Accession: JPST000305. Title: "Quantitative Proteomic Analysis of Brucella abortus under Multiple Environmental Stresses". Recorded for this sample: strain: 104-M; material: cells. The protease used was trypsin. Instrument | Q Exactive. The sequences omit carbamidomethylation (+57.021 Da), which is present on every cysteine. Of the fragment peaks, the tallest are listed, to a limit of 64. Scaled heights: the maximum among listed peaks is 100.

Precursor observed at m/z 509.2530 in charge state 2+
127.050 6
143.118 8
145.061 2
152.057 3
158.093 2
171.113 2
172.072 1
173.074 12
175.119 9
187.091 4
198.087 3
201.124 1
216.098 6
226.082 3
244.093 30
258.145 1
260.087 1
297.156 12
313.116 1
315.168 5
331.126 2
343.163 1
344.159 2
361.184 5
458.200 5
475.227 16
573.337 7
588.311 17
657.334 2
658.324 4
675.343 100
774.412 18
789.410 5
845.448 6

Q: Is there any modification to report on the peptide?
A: No, none.

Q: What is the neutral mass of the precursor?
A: The calculation (m/z − 1.00728) × 2 returns 1016.491 Da.

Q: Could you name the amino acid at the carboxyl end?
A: Arginine, R.

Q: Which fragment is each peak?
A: y6 675.343, b3 244.093, y7 774.412, y5 588.311, y4 475.227, y1 175.119, internal-AV-28 143.118, a3 216.098, y8 845.448, y4-17 458.200, a4 315.168, y3 361.184, b3-18 226.082, y6-18 657.334, internal-AV 171.113, a2 145.061, y3-17 344.159, y1-17 158.093, internal-NG 172.072, b4 343.163, internal-AVS 258.145, internal-SI 201.124

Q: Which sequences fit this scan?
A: GDAVSINGER
Est. probability: 0.99